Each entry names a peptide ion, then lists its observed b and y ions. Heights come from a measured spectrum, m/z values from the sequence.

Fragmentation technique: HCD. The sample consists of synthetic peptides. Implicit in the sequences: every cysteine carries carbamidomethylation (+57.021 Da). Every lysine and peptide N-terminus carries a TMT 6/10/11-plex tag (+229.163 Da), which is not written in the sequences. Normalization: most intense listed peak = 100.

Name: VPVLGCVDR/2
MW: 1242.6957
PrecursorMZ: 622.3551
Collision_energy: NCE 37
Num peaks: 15
175.12 34 y1+
290.15 2 y2+
329.24 55 b1+
389.21 2 y3+
426.29 2 b2+
525.36 10 b3+
549.24 1 y4+
606.27 6 y5+
638.44 5 b4+
695.47 6 b5+
719.35 9 y6+
818.42 4 y7+
855.50 6 b6+
915.47 100 y8+
1069.59 6 b8+

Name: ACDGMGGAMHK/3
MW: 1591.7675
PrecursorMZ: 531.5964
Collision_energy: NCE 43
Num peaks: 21
257.17 56 y2++
301.21 14 b1+
322.69 6 y3++
358.21 3 y4++
376.28 100 y1+
386.72 2 y5++
415.23 3 y6++
461.24 11 b2+
509.26 2 y8++
513.33 57 y2+
576.26 41 b3+
633.29 72 b4+
644.38 12 y3+
715.41 3 y4+
764.33 9 b5+
772.43 2 y5+
821.35 12 b6+
829.46 6 y6+
878.37 39 b7+
949.41 19 b8+
1080.45 3 b9+

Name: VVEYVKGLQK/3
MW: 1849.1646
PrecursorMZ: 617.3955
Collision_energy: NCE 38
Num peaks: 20
329.24 7 b1+
376.28 4 y1+
428.31 3 b2+
504.33 3 y2+
516.35 3 y5++
557.35 4 b3+
565.89 1 y6++
588.87 2 b6++
617.38 100 b7++
647.42 3 y7++
673.93 1 b8++
674.44 5 y4+
711.94 3 y8++
720.41 2 b4+
737.96 1 b9++
761.47 7 y9++
819.48 2 b5+
1031.70 1 y5+
1176.74 1 b6+
1346.84 1 b8+

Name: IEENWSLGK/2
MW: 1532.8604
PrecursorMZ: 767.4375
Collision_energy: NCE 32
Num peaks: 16
343.25 76 b1+
376.28 39 y1+
433.30 100 y2+
472.30 72 b2+
546.38 49 y3+
601.34 57 b3+
633.41 84 y4+
715.38 74 b4+
819.49 42 y5+
901.46 38 b5+
933.54 39 y6+
988.49 42 b6+
1062.58 30 y7+
1101.58 22 b7+
1158.60 14 b8+
1191.62 46 y8+

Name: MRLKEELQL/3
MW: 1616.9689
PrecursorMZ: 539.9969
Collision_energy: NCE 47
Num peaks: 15
132.10 100 y1+
259.16 52 b2++
260.16 20 y2+
361.21 54 b1+
373.24 64 y3+
494.33 10 b4++
494.80 24 y6++
517.31 22 b2+
551.34 32 y7++
558.85 38 b5++
623.37 62 b6++
629.39 6 y8++
630.40 56 b3+
679.92 14 b7++
988.59 6 y6+

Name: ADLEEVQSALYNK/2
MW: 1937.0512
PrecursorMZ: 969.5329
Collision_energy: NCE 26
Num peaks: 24
301.21 27 b1+
376.28 40 y1+
416.23 100 b2+
490.32 59 y2+
529.32 27 b3+
653.38 61 y3+
658.36 54 b4+
766.47 40 y4+
787.40 75 b5+
837.50 31 y5+
886.47 70 b6+
924.54 58 y6+
1014.53 51 b7+
1052.59 67 y7+
1101.56 27 b8+
1151.66 41 y8+
1172.60 31 b9+
1280.70 39 y9+
1285.68 48 b10+
1409.75 27 y10+
1448.75 26 b11+
1522.83 44 y11+
1562.79 15 b12+
1637.86 16 y12+

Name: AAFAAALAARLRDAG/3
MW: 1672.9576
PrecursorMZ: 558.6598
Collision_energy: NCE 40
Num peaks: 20
147.08 5 y2+
301.21 14 b1+
372.24 30 b2+
379.72 4 y7++
418.20 5 y4+
471.78 5 y9++
519.31 59 b3+
531.29 18 y5+
572.35 9 b10++
578.33 6 y12++
590.35 100 b4+
651.87 12 y13++
661.39 100 b5+
687.39 30 y6+
732.42 82 b6+
758.43 24 y7+
829.46 7 y8+
845.51 4 b7+
1013.59 6 y10+
1155.66 8 y12+

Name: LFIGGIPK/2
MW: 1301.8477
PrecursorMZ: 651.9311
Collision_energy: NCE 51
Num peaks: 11
343.25 100 b1+
376.28 28 y1+
473.33 84 y2+
490.32 60 b2+
586.41 2 y3+
603.41 13 b3+
660.43 26 b4+
700.46 3 y5+
717.45 21 b5+
830.53 2 b6+
960.61 1 y7+

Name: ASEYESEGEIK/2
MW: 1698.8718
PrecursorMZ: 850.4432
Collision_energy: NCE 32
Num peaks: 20
301.21 53 b1+
376.28 100 y1+
388.24 24 b2+
489.36 60 y2+
517.28 63 b3+
618.40 11 y3+
675.42 66 y4+
680.35 34 b4+
804.47 19 y5+
809.39 64 b5+
891.50 62 y6+
896.42 22 b6+
1020.54 28 y7+
1025.46 44 b7+
1082.48 12 b8+
1183.60 45 y8+
1211.53 64 b9+
1312.65 14 y9+
1324.61 34 b10+
1399.68 38 y10+

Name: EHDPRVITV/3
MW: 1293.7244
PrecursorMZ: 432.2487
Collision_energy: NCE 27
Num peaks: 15
110.07 2 Imm-H
118.09 22 y1+
219.13 19 y2+
248.64 18 b2++
306.15 36 b3++
342.72 2 y6++
359.21 6 b1+
432.73 6 b5++
468.77 2 y8++
482.26 11 b6++
496.27 6 b2+
538.81 29 b7++
589.33 32 b8++
611.30 100 b3+
684.44 22 y6+

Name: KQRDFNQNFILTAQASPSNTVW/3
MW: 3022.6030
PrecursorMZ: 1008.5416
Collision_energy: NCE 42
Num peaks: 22
205.10 13 y1+
304.17 5 y2+
436.30 3 b3++
493.81 14 b4++
567.35 2 b5++
587.43 5 b1+
624.37 6 b6++
688.40 12 b7++
745.42 100 b8++
818.95 95 b9++
871.59 2 b3+
875.49 50 b10++
932.04 23 b11++
982.56 11 b12++
986.61 5 b4+
1018.08 6 b13++
1082.11 7 b14++
1117.63 2 b15++
1247.73 2 b6+
1375.78 1 b7+
1489.83 2 b8+
1636.90 1 b9+

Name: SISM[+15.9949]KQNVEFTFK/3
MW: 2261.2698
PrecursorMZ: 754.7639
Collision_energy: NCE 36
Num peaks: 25
317.20 55 b1+
376.28 83 y1+
430.29 40 b2+
511.31 10 b5++
517.32 21 b3+
523.34 60 y2+
575.34 17 b6++
624.39 67 y3+
632.36 45 b7++
664.35 5 b4+
681.89 24 b8++
746.42 43 b9++
771.46 98 y4+
799.97 24 y9++
819.95 17 b10++
870.47 12 b11++
873.49 5 y10++
900.50 100 y5+
917.00 10 y11++
944.01 7 b12++
973.54 7 y12++
999.57 45 y6+
1113.61 33 y7+
1241.67 19 y8+
1887.01 10 b12+